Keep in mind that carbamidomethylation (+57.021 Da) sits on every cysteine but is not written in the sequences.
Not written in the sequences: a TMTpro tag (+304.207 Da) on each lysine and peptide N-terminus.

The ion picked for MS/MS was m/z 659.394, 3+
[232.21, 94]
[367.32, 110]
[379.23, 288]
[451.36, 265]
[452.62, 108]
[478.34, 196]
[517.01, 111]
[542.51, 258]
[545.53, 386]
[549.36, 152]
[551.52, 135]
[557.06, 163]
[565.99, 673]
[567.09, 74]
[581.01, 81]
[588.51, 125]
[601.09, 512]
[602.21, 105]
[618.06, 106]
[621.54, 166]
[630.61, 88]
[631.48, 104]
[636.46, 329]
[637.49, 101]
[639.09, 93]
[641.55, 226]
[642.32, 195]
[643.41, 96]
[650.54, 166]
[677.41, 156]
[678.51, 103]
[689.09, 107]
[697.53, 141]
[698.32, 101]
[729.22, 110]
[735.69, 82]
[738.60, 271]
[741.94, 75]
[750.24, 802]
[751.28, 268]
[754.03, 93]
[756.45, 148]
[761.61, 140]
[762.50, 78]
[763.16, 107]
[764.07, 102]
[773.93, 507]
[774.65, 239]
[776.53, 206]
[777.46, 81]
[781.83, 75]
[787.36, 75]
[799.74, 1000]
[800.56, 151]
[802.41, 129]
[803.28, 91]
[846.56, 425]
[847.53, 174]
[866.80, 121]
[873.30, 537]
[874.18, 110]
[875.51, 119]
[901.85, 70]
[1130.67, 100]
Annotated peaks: 232.21 y2 | 379.23 y3 | 478.34 y4 | 549.36 y5 | 677.41 y6 | 776.53 y7 | 875.51 y8 | 1130.67 y11 | 565.99 y11++ | 636.46 b3 | 846.56 b5 | 551.52 b8++ | 601.09 b9++ | 650.54 b10++ | 750.24 b12++ | 799.74 b13++ | 873.30 b14++ | 901.85 b15++ | 542.51 b8-H2O++ | 641.55 b10-H2O++ | 637.49 b3 isotope | 777.46 y7 isotope | 847.53 b5 isotope
Call: AFIPLPSAVVQAVFGR
How sure: high
PTMs: only the fixed ones
Chemical formula: C88[13C]7H151N21[15N]2O22
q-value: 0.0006
Taxon: Homo sapiens
Observed mass: 1975.160 Da

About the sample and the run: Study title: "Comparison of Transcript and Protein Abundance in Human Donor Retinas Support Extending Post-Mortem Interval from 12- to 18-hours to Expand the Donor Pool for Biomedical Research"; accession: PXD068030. The sample derives from Homo sapiens. Experimental condition: material: retina (macular punch inferior to fovea); mixed in multiplex: post-mortem interval 12 h and 18 h, 7 donors; fraction: high pH fraction 50% acetonitrile. The digestion used trypsin. Measured on Orbitrap Eclipse (CID). MS2 resolution: low (0.5 m/z tolerance).